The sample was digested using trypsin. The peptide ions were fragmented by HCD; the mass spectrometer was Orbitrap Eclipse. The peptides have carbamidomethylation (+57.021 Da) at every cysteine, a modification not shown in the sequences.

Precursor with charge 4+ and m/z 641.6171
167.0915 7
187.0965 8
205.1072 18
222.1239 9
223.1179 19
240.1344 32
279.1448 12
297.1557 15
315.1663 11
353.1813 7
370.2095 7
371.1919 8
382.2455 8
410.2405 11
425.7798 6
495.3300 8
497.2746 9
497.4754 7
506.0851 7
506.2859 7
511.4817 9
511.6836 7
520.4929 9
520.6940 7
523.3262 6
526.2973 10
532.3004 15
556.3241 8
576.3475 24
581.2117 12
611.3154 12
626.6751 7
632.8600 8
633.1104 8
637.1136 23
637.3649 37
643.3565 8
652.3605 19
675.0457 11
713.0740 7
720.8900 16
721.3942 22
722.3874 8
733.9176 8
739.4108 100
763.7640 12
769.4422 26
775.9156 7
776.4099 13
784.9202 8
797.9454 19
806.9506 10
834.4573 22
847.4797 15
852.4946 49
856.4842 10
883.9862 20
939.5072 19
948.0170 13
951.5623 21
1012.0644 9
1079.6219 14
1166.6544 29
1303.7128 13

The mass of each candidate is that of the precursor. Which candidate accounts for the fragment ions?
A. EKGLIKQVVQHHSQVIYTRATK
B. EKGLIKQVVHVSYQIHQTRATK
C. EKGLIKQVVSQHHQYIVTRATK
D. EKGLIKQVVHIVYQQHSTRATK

A
Matching b and y ions: 20 for A, 9 for B, 12 for C and 9 for D.

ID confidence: 99%
Peak labels: 576.35: y5; 739.41: y6; 370.21: y6^2; 852.49: y7; 951.56: y8; 1079.62: y9; 1166.65: y10; 1303.71: y11; 652.36: y11^2; 720.89: y12^2; 784.92: y13^2; 834.46: y14^2; 883.99: y15^2; 948.02: y16^2; 1012.06: y17^2; 675.05: y17^3; 769.44: y20^3; 315.17: b3; 806.95: b14^2; 856.48: b15^2; 721.39: y6-H2O; 722.39: y6-NH3; 643.36: y11-H2O^2; 775.92: y13-H2O^2; 776.41: y13-NH3^2; 939.51: y16-NH3^2; 240.13: b2-H2O; 297.16: b3-H2O; 410.24: b4-H2O; 523.33: b5-H2O; 733.92: b13-H2O^2; 797.95: b14-H2O^2; 847.48: b15-H2O^2; 637.11: parent-H2O^4; 637.36: parent-NH3^4